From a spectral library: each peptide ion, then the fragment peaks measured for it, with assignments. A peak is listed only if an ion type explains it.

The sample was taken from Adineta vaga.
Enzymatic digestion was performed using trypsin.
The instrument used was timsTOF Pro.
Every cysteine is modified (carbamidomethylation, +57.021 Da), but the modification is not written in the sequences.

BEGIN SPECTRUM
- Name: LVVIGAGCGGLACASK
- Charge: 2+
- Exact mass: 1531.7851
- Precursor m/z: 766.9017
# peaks
213.161: 13% <b2>
312.229: 48% <b3>
369.251: 7% <int(VVIG)>
425.311: 13% <b4>
465.214: 21% <y4>
482.335: 11% <b5>
536.250: 32% <y5>
553.376: 10% <b6>
554.749: 10% <y12 2+>
602.287: 5% <y13-H2O 2+>
602.785: 7% <y13-NH3 2+>
610.400: 6% <b7>
611.291: 38% <y13 2+>
651.819: 5% <y14-H2O 2+>
660.828: 30% <y14 2+>
706.351: 13% <y7>
763.379: 44% <y8>
770.424: 5% <b8>
866.457: 90% <b10-H2O>
923.406: 23% <y9>
980.429: 51% <y10>
1051.460: 32% <y11>
1108.490: 100% <y12>
1221.574: 27% <y13>
1320.645: 6% <y14>
1321.638: 7% <y14 13C>
END SPECTRUM
Estimated probability: 0.99

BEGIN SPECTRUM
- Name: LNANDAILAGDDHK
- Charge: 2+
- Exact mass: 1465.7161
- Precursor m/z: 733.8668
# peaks
211.109: 2% <b2-NH3>
228.135: 5% <b2>
284.172: 12% <y2>
299.171: 10% <b3>
301.115: 9% <int(AND)>
372.154: 6% <int(ANDA)>
399.200: 8% <y3>
413.216: 7% <b4>
414.200: 4% <int(NDAI)>
415.158: 9% <int(NAND)>
510.230: 3% <b5-H2O>
511.217: 16% <b5-NH3>
514.228: 7% <y4>
528.241: 13% <b5>
553.238: 4% <y5-H2O>
571.249: 43% <y5>
571.286: 2% <a6>
581.270: 8% <b6-H2O>
582.253: 24% <b6-NH3>
584.784: 3% <y11 2+>
599.281: 19% <b6>
611.297: 2% <y12-H2O 2+>
620.305: 10% <y12 2+>
620.807: 12% <y12 2+ 13C>
624.278: 4% <y6-H2O>
642.286: 67% <y6>
668.812: 4% <y13-NH3 2+>
677.323: 15% <y13 2+>
694.357: 5% <b7-H2O>
695.337: 15% <b7-NH3>
712.362: 14% <b7>
724.865: 4% <parent-H2O 2+>
725.357: 16% <parent-NH3 2+>
737.361: 8% <y7-H2O>
755.369: 100% <y7>
807.436: 3% <b8-H2O>
808.413: 5% <b8-NH3>
825.448: 5% <b8>
850.444: 4% <y8-H2O>
868.452: 38% <y8>
939.487: 33% <y9>
1054.517: 16% <y10>
1151.535: 2% <y11-NH3>
1152.542: 3% <y11-NH3 13C>
1168.562: 18% <y11>
1239.602: 14% <y12>
1240.601: 14% <y12 13C>
END SPECTRUM
Estimated probability: 0.99

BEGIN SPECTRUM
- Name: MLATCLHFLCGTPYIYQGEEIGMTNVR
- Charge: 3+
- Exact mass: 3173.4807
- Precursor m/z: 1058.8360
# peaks
261.124: 4% <int(PY)>
274.185: 3% <y2>
374.210: 11% <int(PYI)>
388.232: 6% <y3>
444.174: 4% <int(QGEE)>
489.279: 23% <y4>
617.302: 10% <y11 2+>
620.321: 28% <y5>
665.330: 10% <int(PYIYQ)>
677.341: 100% <y6>
690.315: 4% <y12-NH3 2+>
690.335: 4% <b6>
694.323: 3% <b12-H2O 2+>
698.835: 21% <y12 2+>
703.329: 14% <b12 2+>
751.852: 7% <b13 2+>
755.378: 5% <y13 2+>
790.425: 32% <y7>
824.378: 4% <b14-H2O 2+>
827.391: 2% <b7>
833.383: 24% <b14 2+>
880.927: 8% <b15-H2O 2+>
885.434: 24% <y15 2+>
885.930: 30% <y15 2+ 13C>
889.926: 21% <b15 2+>
890.428: 30% <b15 2+ 13C>
919.468: 16% <y8>
964.458: 4% <y17 2+>
971.460: 9% <b16 2+>
1026.983: 5% <b17-NH3 2+>
1035.487: 20% <b17 2+>
1048.513: 6% <y9>
1052.836: 4% <parent-H2O 3+>
1053.168: 14% <parent-NH3 3+>
1063.992: 3% <b18 2+>
1087.542: 7% <b9>
1105.531: 52% <y10>
1128.530: 6% <b19 2+>
1193.036: 13% <b20 2+>
1233.592: 12% <y11>
1240.577: 3% <b21-H2O 2+>
1247.570: 5% <b10>
1249.580: 13% <b21 2+>
1278.091: 4% <b22 2+>
1278.603: 8% <b22 2+ 13C>
1304.595: 4% <b11>
1379.662: 2% <y23 2+>
1396.644: 12% <y12>
1405.641: 10% <b12>
1502.690: 2% <b13>
END SPECTRUM
Estimated probability: 0.99

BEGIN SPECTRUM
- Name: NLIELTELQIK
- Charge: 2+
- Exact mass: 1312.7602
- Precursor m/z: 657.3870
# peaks
260.197: 7% <y2>
324.190: 6% <b3-NH3>
341.219: 23% <b3>
388.260: 14% <y3>
453.231: 7% <b4-NH3>
470.261: 7% <b4>
501.340: 33% <y4>
534.819: 14% <y9-H2O 2+>
630.383: 26% <y5>
648.380: 7% <parent-H2O 2+>
731.427: 68% <y6>
844.515: 48% <y7>
955.546: 13% <y8-H2O>
973.560: 100% <y8>
1086.640: 62% <y9>
END SPECTRUM
Estimated probability: 0.99

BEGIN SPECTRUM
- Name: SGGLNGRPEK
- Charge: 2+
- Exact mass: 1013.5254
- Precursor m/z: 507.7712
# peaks
202.085: 5% <b3>
287.173: 16% <a4>
315.170: 3% <b4>
350.690: 4% <y6 2+>
373.207: 6% <y3>
426.204: 4% <b9-NH3 2+>
426.732: 4% <y8-H2O 2+>
435.739: 10% <y8 2+>
440.226: 3% <int(GRPE)>
464.253: 14% <y9 2+>
499.253: 3% <parent-NH3 2+>
568.320: 9% <y5-H2O>
586.332: 45% <y5>
642.337: 7% <b7>
682.368: 6% <y6-H2O>
683.346: 21% <y6-NH3>
700.374: 100% <y6>
722.368: 3% <b8-NH3>
796.429: 4% <y7-NH3>
813.460: 8% <y7>
853.442: 4% <y8-NH3>
868.426: 6% <b9>
870.475: 6% <y8>
910.480: 8% <y9-NH3>
927.495: 5% <y9>
END SPECTRUM
Estimated probability: 0.99